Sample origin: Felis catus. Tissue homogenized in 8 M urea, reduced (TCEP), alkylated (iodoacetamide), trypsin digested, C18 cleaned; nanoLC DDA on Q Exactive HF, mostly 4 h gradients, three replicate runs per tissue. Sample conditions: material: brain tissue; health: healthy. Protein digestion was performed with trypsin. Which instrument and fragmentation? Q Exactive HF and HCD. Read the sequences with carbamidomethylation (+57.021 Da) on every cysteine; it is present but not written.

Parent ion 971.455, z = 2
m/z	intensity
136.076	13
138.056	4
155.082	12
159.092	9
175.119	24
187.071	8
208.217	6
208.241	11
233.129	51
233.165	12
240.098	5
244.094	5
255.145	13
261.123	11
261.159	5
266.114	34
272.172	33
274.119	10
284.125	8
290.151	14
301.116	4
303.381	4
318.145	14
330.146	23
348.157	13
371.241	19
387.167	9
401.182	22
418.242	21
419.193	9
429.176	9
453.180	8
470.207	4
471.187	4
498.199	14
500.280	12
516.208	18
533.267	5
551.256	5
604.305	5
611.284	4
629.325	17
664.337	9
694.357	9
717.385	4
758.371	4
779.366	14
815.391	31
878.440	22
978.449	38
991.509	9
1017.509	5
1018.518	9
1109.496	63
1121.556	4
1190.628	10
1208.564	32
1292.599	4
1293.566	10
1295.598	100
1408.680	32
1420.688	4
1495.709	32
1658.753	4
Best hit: EGPYSISVMYGEEEVPR - confident, 99%
PTMs: none
Elemental formula: C85H128N20O30S
Monoisotopic mass: 1940.8826 Da
Matched intensity: 68%
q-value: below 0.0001
From protein: Calponin-homology (CH) domain-containing protein (FLNA, A0ABI7VSR4)
Residues: 1516-1532
Species: Felis catus
Precursor neutral mass: 1940.895 Da
Explained peaks: 175.119 = y1 +R; 272.172 = y2 +P; 371.241 = y3 +V; 500.280 = y4 +E; 629.325 = y5 +E; 758.371 = y6 +E; 815.391 = y7 +G; 978.449 = y8 +Y; 1109.496 = y9 +M; 1208.564 = y10 +V; 1295.598 = y11 +S; 1408.680 = y12 +I; 1495.709 = y13 +S; 187.071 = b2 +EG; 284.125 = b3 +P; 255.145 = y2-NH3; 266.114 = b3-H2O; 429.176 = b4-H2O; 516.208 = b5-H2O; 155.082 = internal GP; 233.129 = internal PY-CO; 261.123 = internal PY; 318.145 = internal GPY; 330.146 = internal PYS-H2O; 348.157 = internal PYS; 136.076 = imm(Y)
Probably mixed in: FSGLDQCDGGWLADGSVR, charge 2, m/z 970.45; its peaks: 418.242 = y4; 533.267 = y5; 604.305 = y6; 717.385 = y7; 1017.509 = y10